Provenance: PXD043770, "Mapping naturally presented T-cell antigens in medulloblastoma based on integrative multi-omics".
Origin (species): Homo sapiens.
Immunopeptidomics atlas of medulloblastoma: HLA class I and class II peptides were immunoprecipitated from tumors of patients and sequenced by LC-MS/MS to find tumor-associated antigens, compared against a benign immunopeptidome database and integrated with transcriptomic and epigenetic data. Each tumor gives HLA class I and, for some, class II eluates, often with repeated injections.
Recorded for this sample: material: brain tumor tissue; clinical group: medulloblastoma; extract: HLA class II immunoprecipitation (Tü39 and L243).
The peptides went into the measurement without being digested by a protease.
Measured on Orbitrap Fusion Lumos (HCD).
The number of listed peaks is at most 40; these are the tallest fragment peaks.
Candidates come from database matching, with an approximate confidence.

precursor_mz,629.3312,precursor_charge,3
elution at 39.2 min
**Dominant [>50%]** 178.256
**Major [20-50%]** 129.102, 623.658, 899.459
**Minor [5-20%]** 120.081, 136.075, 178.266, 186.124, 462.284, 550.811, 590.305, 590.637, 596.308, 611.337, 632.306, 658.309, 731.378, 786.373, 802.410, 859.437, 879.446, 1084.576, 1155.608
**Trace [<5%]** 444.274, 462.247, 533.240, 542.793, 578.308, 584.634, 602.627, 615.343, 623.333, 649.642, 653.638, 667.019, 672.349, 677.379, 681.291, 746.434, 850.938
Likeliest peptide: KGSEMVVAGKLQDRGPDV, 0.99
Precursor mass error: -0.5 ppm
Source protein: Inter-alpha-trypsin inhibitor heavy chain H4 (ITIH4, Q14624)
Assignments:
y6	658.309
y7	786.373
y8	899.459
y10	1084.576
y10(2+)	542.793
y11	1155.608
y11(2+)	578.308
y13(2+)	677.379
y16(2+)	850.938
y17(2+)	879.446
b2	186.124
b5	533.240
b6	632.306
b7	731.378
b8	802.410
b9	859.437
b11(2+)	550.811
b13(2+)	672.349
precursor-H2O(3+)	623.333
precursor-NH3(3+)	623.658